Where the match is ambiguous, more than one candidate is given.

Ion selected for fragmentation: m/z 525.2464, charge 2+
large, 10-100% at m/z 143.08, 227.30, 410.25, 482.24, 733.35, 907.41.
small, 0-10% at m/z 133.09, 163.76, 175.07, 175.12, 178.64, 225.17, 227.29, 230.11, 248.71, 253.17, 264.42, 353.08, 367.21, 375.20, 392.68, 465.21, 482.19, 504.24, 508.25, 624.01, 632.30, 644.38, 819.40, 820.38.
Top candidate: AASSTQEAER
Confidence in the match: 99%
Monoisotopic mass: 1048.4785 Da; Matched intensity: 29%; Backbone bonds with an ion: 7 of 9; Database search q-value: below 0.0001; Order taken from the database: A8-E9
Identified fragments: 143.08 b2; 175.12 y1; 230.11 b3; 375.20 y3; 504.24 y4; 632.30 y5; 733.35 y6; 820.38 y7; 907.41 y8

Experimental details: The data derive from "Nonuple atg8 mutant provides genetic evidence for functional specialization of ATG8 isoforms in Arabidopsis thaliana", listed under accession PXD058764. The biological source of the sample is Arabidopsis thaliana. Sample details: strain: Col-0; material: seedlings, 7-day-old; extract: streptavidin pull-down of biotinylated proteins, on-bead trypsin digest. The peptides come from proteins digested with trypsin. Instrument used: Orbitrap Exploris 480. Fragmentation used: HCD.